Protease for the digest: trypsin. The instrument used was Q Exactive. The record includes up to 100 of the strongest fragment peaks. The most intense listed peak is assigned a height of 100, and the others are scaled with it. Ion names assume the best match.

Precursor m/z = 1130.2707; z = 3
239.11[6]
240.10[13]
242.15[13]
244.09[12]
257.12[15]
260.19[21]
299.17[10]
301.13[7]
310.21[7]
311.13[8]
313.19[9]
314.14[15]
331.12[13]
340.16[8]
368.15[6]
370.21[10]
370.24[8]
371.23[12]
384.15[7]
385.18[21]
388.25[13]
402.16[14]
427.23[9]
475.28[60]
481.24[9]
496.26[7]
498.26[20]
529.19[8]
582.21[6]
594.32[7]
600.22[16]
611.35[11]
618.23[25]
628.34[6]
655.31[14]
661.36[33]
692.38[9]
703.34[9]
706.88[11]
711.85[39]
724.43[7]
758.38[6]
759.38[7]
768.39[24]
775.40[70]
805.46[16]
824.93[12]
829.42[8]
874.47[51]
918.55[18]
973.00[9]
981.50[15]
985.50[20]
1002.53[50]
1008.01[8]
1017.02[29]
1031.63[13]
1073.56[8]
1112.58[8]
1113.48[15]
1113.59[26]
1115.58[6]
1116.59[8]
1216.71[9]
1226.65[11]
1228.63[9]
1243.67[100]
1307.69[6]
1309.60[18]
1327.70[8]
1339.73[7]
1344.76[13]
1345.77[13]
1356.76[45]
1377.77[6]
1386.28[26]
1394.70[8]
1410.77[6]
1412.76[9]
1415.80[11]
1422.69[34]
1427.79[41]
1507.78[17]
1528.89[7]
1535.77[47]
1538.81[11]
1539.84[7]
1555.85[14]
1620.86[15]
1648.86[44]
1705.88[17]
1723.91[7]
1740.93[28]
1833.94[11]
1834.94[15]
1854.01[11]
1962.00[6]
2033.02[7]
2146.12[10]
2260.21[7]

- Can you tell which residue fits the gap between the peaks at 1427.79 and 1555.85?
  Here the gap is 128.06, a match for glutamine (Q) with its residue mass of 128.06.

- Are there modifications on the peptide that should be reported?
  No modification to report.

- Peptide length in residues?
  31 residues.

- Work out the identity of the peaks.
  242.15: int LQ
244.09: int AGD
257.12: int QQ
260.19: y2
299.17: int IGQ
301.13: int NW
310.21: int PVL
313.19: int QAI
314.14: int GQQ
331.12: int SAGD
340.16: int PQN
370.21: int LQQ
370.24: y3-H2O
371.23: y3-NH3
384.15: b5-H2O
385.18: int GQQA
388.25: y3
402.16: b5
427.23: int IGQQ
475.28: y4
496.26: int PQNR
600.22: b7-H2O
618.23: b7
655.31: b13++
661.36: y5
692.38: int PQNRPV
703.34: b14-NH3++
711.85: b14++
758.38: y6-NH3
759.38: b15-H2O++
768.39: b15++
775.40: y6
824.93: b16++
874.47: y7
981.50: b19++
985.50: y8-NH3
1002.53: y8
1008.01: b20-H2O++
1017.02: b20++
1073.56: b21++
1112.58: y9-H2O
1113.48: b11
1216.71: y21++
1226.65: y10-NH3
1243.67: y10
1307.69: b25++
1309.60: b13
1339.73: y11-NH3
1356.76: y11
1377.77: y24-NH3++
1386.28: y24++
1394.70: a14
1410.77: y12-NH3
1422.69: b14
1427.79: y12
1507.78: a15
1535.77: b15
1555.85: y13
1620.86: a16
1648.86: b16
1705.88: b17
1723.91: y15-NH3
1740.93: y15
1833.94: b18
1834.94: b18 M+1
1854.01: y16
1962.00: b19
2033.02: b20
2146.12: b21

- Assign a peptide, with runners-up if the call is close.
  ASAGDSEPQNRPVLIIGQQAILQQVNWSQIK
Match confidence: 99%

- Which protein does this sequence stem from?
  Aminopeptidase like 1 (NPEPL1, A0A671YI76), residues 10 to 40.